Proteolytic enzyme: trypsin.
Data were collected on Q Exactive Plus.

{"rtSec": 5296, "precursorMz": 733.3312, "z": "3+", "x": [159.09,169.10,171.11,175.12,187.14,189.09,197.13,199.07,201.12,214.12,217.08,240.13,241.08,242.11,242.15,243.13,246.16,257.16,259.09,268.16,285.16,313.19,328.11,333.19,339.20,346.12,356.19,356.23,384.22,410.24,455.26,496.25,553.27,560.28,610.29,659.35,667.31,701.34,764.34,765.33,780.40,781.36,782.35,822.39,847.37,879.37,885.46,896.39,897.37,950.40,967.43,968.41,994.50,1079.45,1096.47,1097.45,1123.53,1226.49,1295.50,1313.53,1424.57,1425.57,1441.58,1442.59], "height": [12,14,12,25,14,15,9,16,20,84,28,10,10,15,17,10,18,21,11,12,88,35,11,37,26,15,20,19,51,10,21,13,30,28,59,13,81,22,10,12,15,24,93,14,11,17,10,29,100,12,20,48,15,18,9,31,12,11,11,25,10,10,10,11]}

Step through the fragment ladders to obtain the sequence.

The precursor ion at m/z 733.3312 carries charge 3+, so its neutral mass is 2196.972 Da.

Reading from the C-terminal end, the y series starts at water plus a proton (19.018):
y1 175.12: +156.10 = R
y2 246.16: +71.04 = A
y3 333.19: +87.03 = S
y4 496.25: +163.06 = Y
y5 553.27: +57.02 = G
y6 610.29: +57.02 = G
y7 667.31: +57.02 = G
y8 782.35: +115.04 = tentatively D
y9 897.37: +115.02 = D
y10 968.41: +71.04 = A
y11 1097.45: +129.04 = E
y12 1226.49: +129.04 = E
y13 1313.53: +87.04 = S
y14 1442.59: +129.06 = E
Spacing between the final y ion and MH+: 755.39 = an unassigned stretch

b fragments, read from the N-terminus, starting with one proton (1.007):
b? 214.12: +213.11 = tentatively G + R, or N + V, order unknown
b? 285.16: +71.04 = A
b? 384.22: +99.06 = V
b? 455.26: +71.04 = A
b? 885.46: +430.20 = an unassigned stretch

Across the two ladders, b 455.26 to the complement of y 1442.59: 301.14 = an unassigned stretch

So far the sequence reads <gap 213.11>AVA<gap 301.14>ESEEAD<gap 115.04>GGGYSAR, with masses in place of the unread parts.

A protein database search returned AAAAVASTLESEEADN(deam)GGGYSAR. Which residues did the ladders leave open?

AAA accounts for the 213.11 gap (calc. 213.111).
STL accounts for the 301.14 gap (calc. 301.164).
N(deam) accounts for the 115.04 gap (calc. 115.027).
The peptide's calculated mass is 2196.977 Da.

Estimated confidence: good
Interpreted peaks:
- 171.11: internal-AV
- 175.12: y(1)+
- 189.09: internal-ST
- 199.07: internal-ES-H2O
- 214.12: b(3)+
- 217.08: internal-ES
- 241.08: internal-EE-H2O
- 242.15: internal-AAV
- 243.13: internal-LE
- 246.16: y(2)+
- 257.16: a(4)+
- 259.09: internal-EE
- 285.16: b(4)+
- 313.19: internal-AAAV
- 328.11: internal-ESE-H2O
- 333.19: y(3)+
- 346.12: internal-ESE
- 356.23: a(5)+
- 384.22: b(5)+
- 455.26: b(6)+
- 496.25: y(4)+
- 553.27: y(5)+
- 610.29: y(6)+
- 667.31: y(7)+
- 764.34: y(8)-H2O+
- 765.33: y(8)-NH3+
- 782.35: y(8)+
- 879.37: y(9)-H2O+
- 885.46: b(10)+
- 897.37: y(9)+
- 950.40: y(10)-H2O+
- 968.41: y(10)+
- 1079.45: y(11)-H2O+
- 1097.45: y(11)+
- 1226.49: y(12)+
- 1295.50: y(13)-H2O+
- 1313.53: y(13)+
- 1424.57: y(14)-H2O+
- 1425.57: y(14)-H2O+ isotope
- 1442.59: y(14)+